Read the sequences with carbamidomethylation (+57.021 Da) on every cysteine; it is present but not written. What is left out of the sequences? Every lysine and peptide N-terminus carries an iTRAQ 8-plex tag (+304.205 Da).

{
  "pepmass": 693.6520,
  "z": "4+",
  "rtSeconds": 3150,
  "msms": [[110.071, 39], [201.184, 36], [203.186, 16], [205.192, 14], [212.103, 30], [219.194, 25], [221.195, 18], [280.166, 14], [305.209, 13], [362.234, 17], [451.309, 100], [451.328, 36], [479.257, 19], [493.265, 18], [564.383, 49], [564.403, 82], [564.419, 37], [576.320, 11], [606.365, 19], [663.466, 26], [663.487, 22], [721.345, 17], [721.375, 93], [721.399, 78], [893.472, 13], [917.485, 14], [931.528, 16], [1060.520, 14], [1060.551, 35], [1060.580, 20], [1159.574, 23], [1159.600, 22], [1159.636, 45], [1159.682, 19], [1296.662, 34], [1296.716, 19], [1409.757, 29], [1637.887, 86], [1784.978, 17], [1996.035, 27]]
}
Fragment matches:
451.309: y1
564.403: y2
663.466: y3
362.234: b1
493.265: b2
606.365: b3
721.375: b4
931.528: b6
1060.551: b7
1159.636: b8
1296.716: b9
1409.757: b10
1637.887: b12
1784.978: b13
1996.035: b15
212.103: int. PN
110.071: H immonium
Candidates:
1) GMLDPLEVHLLDFPNIVIK (0.99)
Monoisotopic mass: 2770.5917 Da | Precursor mass error: -4.6 ppm | Explained intensity: 55% | Source protein: MPN domain-containing protein (PRPF8, A0ABI8AJX8) | Neutral mass: 2770.579 Da

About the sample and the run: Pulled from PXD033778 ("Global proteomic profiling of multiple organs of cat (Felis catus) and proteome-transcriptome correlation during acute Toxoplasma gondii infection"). Species of origin: Felis catus. The sample: time: 7 days post-infection. Digestion of the proteins employed trypsin. Source instrument: TripleTOF 5600.